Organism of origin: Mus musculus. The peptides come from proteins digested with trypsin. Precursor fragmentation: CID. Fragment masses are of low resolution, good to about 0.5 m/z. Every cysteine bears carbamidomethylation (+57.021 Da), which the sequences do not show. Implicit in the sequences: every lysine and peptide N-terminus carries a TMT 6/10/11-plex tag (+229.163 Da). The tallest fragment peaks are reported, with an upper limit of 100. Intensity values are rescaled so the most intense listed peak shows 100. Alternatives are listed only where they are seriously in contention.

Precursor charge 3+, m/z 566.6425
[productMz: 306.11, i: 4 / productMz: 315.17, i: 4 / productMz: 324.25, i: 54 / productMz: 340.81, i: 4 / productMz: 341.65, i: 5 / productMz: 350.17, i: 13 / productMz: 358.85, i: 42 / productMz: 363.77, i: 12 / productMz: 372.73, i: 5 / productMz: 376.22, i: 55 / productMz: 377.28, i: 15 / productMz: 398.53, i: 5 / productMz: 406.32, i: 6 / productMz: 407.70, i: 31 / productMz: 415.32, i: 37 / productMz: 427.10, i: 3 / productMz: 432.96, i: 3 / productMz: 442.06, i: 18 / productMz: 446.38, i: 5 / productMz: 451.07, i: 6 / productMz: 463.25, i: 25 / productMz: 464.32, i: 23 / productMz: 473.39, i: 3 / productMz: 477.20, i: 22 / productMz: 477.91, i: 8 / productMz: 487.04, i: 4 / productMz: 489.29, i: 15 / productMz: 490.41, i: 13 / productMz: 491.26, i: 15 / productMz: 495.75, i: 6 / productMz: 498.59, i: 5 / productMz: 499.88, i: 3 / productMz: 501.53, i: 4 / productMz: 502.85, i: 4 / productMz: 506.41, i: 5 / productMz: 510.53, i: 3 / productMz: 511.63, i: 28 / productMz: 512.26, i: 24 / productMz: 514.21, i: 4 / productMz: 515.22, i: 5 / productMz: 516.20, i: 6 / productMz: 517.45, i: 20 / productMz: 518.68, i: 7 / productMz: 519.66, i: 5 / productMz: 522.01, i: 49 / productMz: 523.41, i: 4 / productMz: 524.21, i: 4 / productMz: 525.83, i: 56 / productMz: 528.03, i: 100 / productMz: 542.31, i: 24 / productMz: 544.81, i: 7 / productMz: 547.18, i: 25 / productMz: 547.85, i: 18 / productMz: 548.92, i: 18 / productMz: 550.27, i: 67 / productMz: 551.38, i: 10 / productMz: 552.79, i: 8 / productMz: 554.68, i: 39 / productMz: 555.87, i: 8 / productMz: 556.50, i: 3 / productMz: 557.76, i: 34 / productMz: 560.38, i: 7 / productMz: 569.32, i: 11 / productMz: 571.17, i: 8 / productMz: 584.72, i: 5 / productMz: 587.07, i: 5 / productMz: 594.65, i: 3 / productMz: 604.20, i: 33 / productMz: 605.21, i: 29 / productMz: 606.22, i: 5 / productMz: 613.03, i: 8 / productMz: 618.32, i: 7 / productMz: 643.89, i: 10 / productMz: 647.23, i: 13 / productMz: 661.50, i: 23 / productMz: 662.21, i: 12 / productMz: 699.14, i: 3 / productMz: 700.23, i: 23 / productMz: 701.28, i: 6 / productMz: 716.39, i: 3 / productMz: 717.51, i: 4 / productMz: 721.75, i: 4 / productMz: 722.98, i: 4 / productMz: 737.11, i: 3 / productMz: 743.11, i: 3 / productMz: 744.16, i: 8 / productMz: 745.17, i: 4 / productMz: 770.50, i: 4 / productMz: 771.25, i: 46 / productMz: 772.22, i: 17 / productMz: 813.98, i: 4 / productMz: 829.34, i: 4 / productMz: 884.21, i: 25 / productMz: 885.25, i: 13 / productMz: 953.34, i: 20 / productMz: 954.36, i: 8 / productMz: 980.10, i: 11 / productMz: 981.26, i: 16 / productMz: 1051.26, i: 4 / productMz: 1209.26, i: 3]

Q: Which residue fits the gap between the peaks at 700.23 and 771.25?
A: The match is alanine (A): gap 71.02, residue mass 71.04.

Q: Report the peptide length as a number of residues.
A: The peptide has 11 residues.

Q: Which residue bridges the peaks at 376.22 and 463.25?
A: It works out to 87.03, which fits serine (S) (residue mass 87.03).

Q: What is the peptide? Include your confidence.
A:
1. LLDEALS[+79.9663]PSSK, probability 0.99

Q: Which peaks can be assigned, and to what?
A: y3 (550.27), b8-H3PO4(2+) or b7(2+) (525.83), y1 (376.22), y4(2+) (324.25), b5 (771.25), y5-H3PO4(2+) (358.85), y6-H3PO4(2+) (415.32), y5(2+) (407.70), y2 (463.25), b4 (700.23), b7-H3PO4(2+) (477.20), b7-H2O(2+) (517.45), b5 isotope (772.22), y1 isotope (377.28), y4 (647.23), b10(2+) (662.21), b9-H3PO4(2+) (569.32), y3 isotope (551.38), b3 (571.17), b4 isotope (701.28), y8-H3PO4(2+) (515.22), a1 (315.17), y6-H3PO4 (829.34), y7(2+) (499.88), y5-H3PO4 (716.39)

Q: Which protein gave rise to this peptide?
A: Chromosome alignment-maintaining phosphoprotein 1 (Champ1, Q8K327), residues 597 to 607.

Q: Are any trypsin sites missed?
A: No missed sites.

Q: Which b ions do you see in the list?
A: b3, b4, b5 and b10.